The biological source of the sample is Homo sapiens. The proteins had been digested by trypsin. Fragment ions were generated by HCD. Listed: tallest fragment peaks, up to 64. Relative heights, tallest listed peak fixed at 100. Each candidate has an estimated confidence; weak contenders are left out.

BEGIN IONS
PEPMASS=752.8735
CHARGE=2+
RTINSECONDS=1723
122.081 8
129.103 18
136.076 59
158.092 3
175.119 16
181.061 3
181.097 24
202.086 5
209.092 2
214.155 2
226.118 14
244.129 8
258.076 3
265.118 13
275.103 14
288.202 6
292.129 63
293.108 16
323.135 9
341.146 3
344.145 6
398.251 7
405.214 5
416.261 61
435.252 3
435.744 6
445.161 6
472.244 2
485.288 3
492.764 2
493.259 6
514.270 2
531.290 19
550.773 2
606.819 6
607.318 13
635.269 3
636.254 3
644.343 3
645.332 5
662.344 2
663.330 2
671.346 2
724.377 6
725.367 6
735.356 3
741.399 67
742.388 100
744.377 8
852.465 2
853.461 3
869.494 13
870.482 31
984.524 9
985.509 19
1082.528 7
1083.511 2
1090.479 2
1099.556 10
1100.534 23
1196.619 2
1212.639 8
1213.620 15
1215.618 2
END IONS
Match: YQIDDKPNN[Deamidated]QIR, probability 0.95
Protein match: Large ribosomal subunit protein mL65 (MRPS30, Q9NP92)
Observed mass: 1503.732 Da
Interpreted peaks: imm(Y) 136.076, y1-17 158.092, y1 175.119, internal DK 244.129, b2-17 275.103, y2 288.202, b2 292.129, internal IDD 344.145, y3-18 398.251, b3 405.214, y3 416.261, y7(2+) 435.744, internal IDDK 472.244, y8(2+) 493.259, y4 531.290, y9(2+) 550.773, y10(2+) 607.318, b5 635.269, y5 645.332, y11-18(2+) 662.344, y11(2+) 671.346, y6-17 725.367, y6 742.388, y7-17 853.461, y7 870.482, y8 985.509, y9-18 1082.528, y9-17 1083.511, y9 1100.534, y10 1213.620